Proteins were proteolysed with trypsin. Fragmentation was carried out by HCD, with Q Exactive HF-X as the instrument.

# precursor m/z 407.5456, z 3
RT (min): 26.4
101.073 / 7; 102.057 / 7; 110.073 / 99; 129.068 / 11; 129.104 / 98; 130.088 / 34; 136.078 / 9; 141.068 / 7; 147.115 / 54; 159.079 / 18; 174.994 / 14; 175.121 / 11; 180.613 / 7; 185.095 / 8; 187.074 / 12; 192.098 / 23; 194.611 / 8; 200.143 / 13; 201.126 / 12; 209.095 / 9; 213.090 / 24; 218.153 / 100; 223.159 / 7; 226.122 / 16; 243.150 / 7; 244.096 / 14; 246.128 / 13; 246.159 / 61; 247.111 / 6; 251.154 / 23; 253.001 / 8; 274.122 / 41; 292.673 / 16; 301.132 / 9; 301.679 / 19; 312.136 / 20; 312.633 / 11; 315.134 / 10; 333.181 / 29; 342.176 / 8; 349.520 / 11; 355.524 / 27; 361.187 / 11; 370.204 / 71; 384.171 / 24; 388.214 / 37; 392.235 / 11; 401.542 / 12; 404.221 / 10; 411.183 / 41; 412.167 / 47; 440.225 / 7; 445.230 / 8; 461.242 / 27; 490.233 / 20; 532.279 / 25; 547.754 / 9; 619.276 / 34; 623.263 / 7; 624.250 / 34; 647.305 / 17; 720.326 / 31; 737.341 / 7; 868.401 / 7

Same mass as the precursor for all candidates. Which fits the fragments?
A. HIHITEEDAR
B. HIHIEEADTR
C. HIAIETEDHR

A
Matched b and y ion counts: 10 for A, 5 for B and 3 for C.

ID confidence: firm
Peak identities: {"102.057": "imm. E", "110.073": "imm. H", "175.121": "y1", "194.611": "b3++", "223.159": "a2", "246.159": "y2", "251.154": "b2", "292.673": "b5-H2O++", "301.679": "b5++", "361.187": "y3", "370.204": "b3-H2O", "388.214": "b3", "401.542": "precursor-H2O+++", "490.233": "y4", "619.276": "y5", "720.326": "y6"}